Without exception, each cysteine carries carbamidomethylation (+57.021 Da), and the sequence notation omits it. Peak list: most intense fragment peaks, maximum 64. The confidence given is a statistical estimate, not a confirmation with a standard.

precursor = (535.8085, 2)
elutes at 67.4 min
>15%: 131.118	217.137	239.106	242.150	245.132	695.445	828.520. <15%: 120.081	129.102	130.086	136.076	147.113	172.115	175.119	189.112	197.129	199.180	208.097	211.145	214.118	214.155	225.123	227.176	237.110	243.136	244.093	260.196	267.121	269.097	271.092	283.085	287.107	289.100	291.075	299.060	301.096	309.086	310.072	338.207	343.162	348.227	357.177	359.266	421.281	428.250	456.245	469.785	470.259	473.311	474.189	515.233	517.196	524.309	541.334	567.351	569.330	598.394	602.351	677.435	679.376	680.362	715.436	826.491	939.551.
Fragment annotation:
ion	m/z
y_1+ +K	147.113
y_5+	598.394
y_6+ +P	695.445
y_6++	348.227
y_7+ +M	826.491
b_2+ +ML	245.132
y_1-H2O+	129.102
y_1-NH3+	130.086
a_2+	217.137
Candidates:
1. MLMPPLIQK, 95%
Mods: none | Monoisotopic mass: 1069.6028 Da | Precursor mass error: -0.3 ppm | Backbone bonds with an ion: 4 of 8 | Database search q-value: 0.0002 | Species: Homo sapiens

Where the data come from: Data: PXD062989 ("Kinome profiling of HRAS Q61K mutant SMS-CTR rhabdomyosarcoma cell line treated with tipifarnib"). Sample origin: Homo sapiens. Sample conditions: strain: SMS-CTR; material: rhabdomyosarcoma cell line; genotype: HRAS Q61K mutant; extract: multiplexed kinase inhibitor bead enrichment. Peptides were produced with trypsin as the protease. The measurements used Q Exactive HF as the mass spectrometer and HCD for fragmentation.